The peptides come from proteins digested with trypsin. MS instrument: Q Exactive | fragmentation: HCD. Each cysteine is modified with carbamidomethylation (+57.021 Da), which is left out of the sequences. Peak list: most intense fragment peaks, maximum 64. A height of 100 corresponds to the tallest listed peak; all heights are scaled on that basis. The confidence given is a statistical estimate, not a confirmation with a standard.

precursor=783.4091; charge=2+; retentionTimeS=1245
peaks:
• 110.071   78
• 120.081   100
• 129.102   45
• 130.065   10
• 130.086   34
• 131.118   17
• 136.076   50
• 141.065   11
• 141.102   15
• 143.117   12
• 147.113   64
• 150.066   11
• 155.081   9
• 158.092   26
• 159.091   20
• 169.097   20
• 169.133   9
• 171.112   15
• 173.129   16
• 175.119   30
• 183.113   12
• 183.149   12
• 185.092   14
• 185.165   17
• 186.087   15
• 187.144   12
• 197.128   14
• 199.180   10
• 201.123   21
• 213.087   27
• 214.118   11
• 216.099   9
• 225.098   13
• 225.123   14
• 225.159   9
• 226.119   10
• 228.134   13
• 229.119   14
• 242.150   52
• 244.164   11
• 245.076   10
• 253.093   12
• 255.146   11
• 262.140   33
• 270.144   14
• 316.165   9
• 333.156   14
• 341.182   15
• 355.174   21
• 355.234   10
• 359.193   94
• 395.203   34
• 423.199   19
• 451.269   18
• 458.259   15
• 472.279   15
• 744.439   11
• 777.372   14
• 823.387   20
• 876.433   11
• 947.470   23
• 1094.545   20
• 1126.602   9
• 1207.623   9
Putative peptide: GLDHPWAVAFLPDK (almost certain)
Modifications: none; Explained intensity: 61%; Measured neutral mass: 1564.804 Da
Labelled peaks: imm H at 110.071 | imm F at 120.081 | y(1)-H2O at 129.102 | y(1)-NH3 at 130.086 | a(2) at 143.117 | y(1) at 147.113 | imm W at 159.091 | b(2) at 171.112 | PD-CO internal at 185.092 | LD-CO internal at 201.123 | PD internal at 213.087 | DH-CO internal at 225.098 | LD internal at 229.119 | AVA internal at 242.150 | DH internal at 253.093 | y(2) at 262.140 | y(3)-H2O at 341.182 | PWA internal at 355.174 | y(3) at 359.193 | a(4) at 395.203 | b(4) at 423.199 | y(4) at 472.279 | b(7) at 777.372 | b(8) at 876.433 | b(9) at 947.470 | b(10) at 1094.545 | y(10)-NH3 at 1126.602 | b(11) at 1207.623